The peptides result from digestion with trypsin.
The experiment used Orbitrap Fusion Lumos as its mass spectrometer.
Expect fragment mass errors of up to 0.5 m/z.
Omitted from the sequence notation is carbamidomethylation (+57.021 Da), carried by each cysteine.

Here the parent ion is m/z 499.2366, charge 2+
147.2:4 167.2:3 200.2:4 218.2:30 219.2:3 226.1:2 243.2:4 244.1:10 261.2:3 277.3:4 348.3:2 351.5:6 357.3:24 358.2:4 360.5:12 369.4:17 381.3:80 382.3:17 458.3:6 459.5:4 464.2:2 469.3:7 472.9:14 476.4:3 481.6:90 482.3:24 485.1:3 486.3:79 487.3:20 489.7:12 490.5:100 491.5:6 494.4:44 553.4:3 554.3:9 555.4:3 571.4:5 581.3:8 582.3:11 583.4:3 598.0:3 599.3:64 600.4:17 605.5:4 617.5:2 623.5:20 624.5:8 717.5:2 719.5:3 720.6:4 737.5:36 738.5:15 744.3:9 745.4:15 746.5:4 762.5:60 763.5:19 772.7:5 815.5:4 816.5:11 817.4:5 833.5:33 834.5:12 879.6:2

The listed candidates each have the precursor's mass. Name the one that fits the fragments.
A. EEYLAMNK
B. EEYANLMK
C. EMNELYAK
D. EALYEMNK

Select C (EMNELYAK).

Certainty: 99%
Ions assigned: 147.2 = y1 | 218.2 = y2 | 381.3 = y3 | 494.4 = y4 | 623.5 = y5 | 737.5 = y6 | 369.4 = y6^2 | 261.2 = b2 | 200.2 = y2-18 | 605.5 = y5-18 | 719.5 = y6-18 | 360.5 = y6-18^2 | 243.2 = b2-18 | 244.1 = b2-17 | 357.3 = b3-18 | 486.3 = b4-18 | 599.3 = b5-18 | 762.5 = b6-18 | 833.5 = b7-18 | 490.5 = parent-18^2 | 382.3 = y3 M+1 | 624.5 = y5 M+1 | 738.5 = y6 M+1 | 763.5 = b6-18 M+1 | 834.5 = b7-18 M+1